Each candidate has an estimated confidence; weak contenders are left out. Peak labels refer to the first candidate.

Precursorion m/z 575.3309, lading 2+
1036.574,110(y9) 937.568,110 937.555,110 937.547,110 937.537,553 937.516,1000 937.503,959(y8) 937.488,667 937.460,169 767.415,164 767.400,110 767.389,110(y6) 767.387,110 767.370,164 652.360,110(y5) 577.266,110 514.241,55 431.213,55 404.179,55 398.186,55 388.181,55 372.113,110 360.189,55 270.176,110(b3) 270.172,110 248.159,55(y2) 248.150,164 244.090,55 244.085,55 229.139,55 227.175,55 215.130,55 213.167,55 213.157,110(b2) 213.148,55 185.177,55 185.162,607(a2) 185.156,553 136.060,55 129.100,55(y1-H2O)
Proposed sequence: LVGLDQYITK
Confidence: firm
Error: +2.7 ppm
Share of listed intensity explained: 30%
Bond coverage: 6 of 9
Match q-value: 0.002
Protein match: Elongation factor Tu, chloroplastic (CHLRE_12g516200v5, A8JHX9)
Species: Chlamydomonas reinhardtii
Measured neutral mass: 1148.647 Da
Order not shown by the fragments: Q6-I8, T9-K10

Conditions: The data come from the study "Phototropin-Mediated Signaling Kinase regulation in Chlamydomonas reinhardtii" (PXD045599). The sample is from Chlamydomonas reinhardtii. Enzyme: trypsin. MS instrument: TripleTOF 5600.